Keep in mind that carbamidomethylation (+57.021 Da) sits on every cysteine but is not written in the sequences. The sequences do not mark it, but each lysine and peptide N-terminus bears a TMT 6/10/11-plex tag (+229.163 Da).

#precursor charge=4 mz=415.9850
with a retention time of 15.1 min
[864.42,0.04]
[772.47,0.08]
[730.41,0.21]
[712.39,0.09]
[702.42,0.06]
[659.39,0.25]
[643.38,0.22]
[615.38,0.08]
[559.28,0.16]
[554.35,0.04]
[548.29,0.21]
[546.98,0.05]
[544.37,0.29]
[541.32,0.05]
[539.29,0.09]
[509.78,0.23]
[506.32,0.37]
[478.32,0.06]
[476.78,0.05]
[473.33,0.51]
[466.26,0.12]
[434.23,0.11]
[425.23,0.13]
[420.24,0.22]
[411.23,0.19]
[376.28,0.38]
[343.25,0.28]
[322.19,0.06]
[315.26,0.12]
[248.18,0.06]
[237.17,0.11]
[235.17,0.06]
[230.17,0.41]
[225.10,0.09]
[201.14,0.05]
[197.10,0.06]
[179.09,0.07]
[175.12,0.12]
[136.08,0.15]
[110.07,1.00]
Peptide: IYHSHIDAPK and a sodium ion in place of a proton (+21.982 Da), position not fixed by the fragments 90%
Protein: Ceruloplasmin (CP, P00450) | Protein positions: 178-187 | Observed mass: 1659.911 Da
Interpreted peaks:
110.07 Imm-H
136.08 Imm-Y
197.10 int(HS-CO)
225.10 int(HS)
230.17 cleaved tag
237.17 y2^2
315.26 a1
322.19 b3^2
343.25 b1
376.28 y1
425.23 b5-H2O^2
434.23 b5^2
466.26 y6^2
473.33 y2
478.32 a2
506.32 b2
509.78 y7^2
544.37 y3
559.28 b7^2
615.38 a3
643.38 b3
702.42 a4
730.41 b4

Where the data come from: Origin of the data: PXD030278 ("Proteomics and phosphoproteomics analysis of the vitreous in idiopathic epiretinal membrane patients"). The specimen is from Homo sapiens. Sample conditions: material: vitreous humor. Proteolysis was carried out with trypsin. The instrument was Orbitrap Exploris 480, and the fragmentation method was HCD.